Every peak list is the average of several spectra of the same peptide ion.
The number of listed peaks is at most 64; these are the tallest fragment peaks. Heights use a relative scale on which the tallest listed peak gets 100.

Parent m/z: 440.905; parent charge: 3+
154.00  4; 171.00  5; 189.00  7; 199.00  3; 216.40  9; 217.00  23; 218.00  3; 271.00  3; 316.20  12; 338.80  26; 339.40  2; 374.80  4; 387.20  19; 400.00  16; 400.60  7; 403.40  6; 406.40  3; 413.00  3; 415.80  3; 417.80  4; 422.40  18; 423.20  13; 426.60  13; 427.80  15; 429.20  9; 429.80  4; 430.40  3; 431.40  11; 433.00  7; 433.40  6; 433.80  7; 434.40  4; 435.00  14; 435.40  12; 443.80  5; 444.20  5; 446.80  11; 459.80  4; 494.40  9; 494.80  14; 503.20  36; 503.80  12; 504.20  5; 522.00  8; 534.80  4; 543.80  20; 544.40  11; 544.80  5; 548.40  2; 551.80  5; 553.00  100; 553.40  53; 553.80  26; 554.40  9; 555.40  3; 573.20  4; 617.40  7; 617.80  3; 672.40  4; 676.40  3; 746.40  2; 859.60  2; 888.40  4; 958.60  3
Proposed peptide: SEVITDKDTGKK, probability 99%
Mods: none
Share of listed intensity explained: 46%
Stretches of unproven order: T5-D6, T9-K12
Fragment annotation:
189.00: a2
199.00: b2-H2O
217.00: b2
316.20: b3
338.80: y6 2+
387.20: b7 2+ or y7-H2O 2+
429.20: b4
433.40: y4
435.00: precursor-H2O 3+
446.80: y8 2+
494.40: y9-H2O 2+
503.20: y9 2+
543.80: y10-H2O 2+
548.40: y5
553.00: y10 2+
617.40: y11 2+
676.40: y6
888.40: b8

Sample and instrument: Sample from Danio rerio. Fragmented by CID. MS2 resolution: low (0.5 m/z tolerance).